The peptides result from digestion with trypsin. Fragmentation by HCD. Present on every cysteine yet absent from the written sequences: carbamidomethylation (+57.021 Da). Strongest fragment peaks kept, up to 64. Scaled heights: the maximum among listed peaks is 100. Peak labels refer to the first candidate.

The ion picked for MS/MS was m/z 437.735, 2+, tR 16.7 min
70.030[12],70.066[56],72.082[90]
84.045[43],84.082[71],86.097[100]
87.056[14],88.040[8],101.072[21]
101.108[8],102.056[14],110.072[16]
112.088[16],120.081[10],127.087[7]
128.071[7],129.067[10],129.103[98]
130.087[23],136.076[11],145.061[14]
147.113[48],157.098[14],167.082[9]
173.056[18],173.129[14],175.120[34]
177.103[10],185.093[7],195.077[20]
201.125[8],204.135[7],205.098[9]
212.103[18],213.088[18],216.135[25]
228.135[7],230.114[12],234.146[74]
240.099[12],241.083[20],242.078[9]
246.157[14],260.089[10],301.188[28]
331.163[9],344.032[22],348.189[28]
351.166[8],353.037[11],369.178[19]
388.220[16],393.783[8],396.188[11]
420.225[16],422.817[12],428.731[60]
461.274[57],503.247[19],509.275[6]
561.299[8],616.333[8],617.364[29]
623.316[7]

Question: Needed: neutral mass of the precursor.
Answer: 873.455 Da, calculated as (m/z − 1.00728) × 2.

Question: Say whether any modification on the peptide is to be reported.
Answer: Modifications to report: none.

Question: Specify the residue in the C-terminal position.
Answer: Lysine, K.

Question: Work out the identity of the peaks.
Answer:
ion	m/z
y(1) +K	147.113
y(2) +S	234.146
y(3) +N	348.189
y(4) +L	461.274
y(6) +GV	617.364
y(1)-18	129.103
y(1)-17	130.087
y(2)-18	216.135
y(3)-17	331.163
b(2)-18	240.099
b(2)-17	241.083
b(4)-18	396.188
b(5)-18	509.275
b(6)-18	623.316
a(1)	101.072
a(2)	230.114
p-18^2	428.731
internal GV	157.098
internal LN	228.135
V immonium	72.082
E-18 immonium	84.045
K-17 immonium	84.082
L/I immonium	86.097
N immonium	87.056
K immonium	101.108
E immonium	102.056

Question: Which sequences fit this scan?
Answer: QEGVLNSK
Probability: 99%